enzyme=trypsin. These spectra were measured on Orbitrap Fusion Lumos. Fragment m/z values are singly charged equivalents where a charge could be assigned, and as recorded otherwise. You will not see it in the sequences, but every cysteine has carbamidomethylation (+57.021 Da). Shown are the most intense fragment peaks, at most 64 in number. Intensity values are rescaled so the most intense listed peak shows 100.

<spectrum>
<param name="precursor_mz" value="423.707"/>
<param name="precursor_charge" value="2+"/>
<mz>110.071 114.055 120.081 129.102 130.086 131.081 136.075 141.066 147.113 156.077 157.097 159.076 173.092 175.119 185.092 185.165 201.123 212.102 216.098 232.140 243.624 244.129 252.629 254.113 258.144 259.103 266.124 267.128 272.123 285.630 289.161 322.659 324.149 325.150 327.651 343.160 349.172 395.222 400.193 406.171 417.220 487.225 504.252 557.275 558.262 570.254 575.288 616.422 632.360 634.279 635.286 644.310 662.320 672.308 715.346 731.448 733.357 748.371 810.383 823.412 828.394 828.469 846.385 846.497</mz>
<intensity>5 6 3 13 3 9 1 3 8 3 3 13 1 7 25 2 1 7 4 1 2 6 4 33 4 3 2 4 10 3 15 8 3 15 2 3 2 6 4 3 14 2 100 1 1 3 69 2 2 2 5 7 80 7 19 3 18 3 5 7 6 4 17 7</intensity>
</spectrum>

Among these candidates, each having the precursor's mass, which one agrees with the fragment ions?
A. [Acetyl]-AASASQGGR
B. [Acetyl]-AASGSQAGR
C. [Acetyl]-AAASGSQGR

[Acetyl]-AASASQGGR, choice A. Matched b and y fragment ions: 13 for A, 8 for B and 9 for C.

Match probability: 99%
Matched peaks: 175.119 [y1], 232.140 [y2], 289.161 [y3], 417.220 [y4], 504.252 [y5], 252.629 [y5^2+], 575.288 [y6], 662.320 [y7], 733.357 [y8], 114.055 [b1], 185.092 [b2], 272.123 [b3], 343.160 [b4], 400.193 [y4-NH3], 487.225 [y5-NH3], 243.624 [y5-H2O^2+], 557.275 [y6-H2O], 644.310 [y7-H2O], 322.659 [y7-H2O^2+], 715.346 [y8-H2O], 254.113 [b3-H2O], 325.150 [b4-H2O], 157.097 [a2], 244.129 [a3], 131.081 [internal AS-CO], 141.066 [internal AS-H2O], 159.076 [internal AS], 216.098 [internal SQ]